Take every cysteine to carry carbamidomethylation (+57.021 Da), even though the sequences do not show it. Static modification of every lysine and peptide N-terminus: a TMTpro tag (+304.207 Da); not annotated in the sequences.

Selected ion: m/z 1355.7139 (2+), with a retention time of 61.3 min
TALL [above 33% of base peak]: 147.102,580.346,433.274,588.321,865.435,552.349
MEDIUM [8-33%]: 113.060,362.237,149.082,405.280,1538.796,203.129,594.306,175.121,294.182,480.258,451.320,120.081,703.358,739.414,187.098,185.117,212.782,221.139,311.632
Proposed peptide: GAFPPVWNPLAYLDYNNLWR (prob. 0.90)
Formula: C125[13C]7H185N29[15N]2O31
Theoretical neutral mass: 2709.4028 Da
Explained intensity: 59%
Cleavages seen: 6 of 19
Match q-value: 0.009
Species: Mus musculus
Measured neutral mass: 2709.413 Da
Residues whose order the peaks leave open: P4-D14, Y15-N16, N17-W19
Peak annotations: F immonium (120.081), y1 (175.121), internal-PPV (294.182), b1 (362.237), a2 (405.280), b2 (433.274), a3 (552.349), b3 (580.346), y4 (588.321), internal-PPVWN (594.306), y6 (865.435)

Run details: The analysed material came from Mus musculus. Sample conditions: material: medial prefrontal cortex. The digesting enzyme was trypsin. Spectrometer: Orbitrap Fusion Lumos.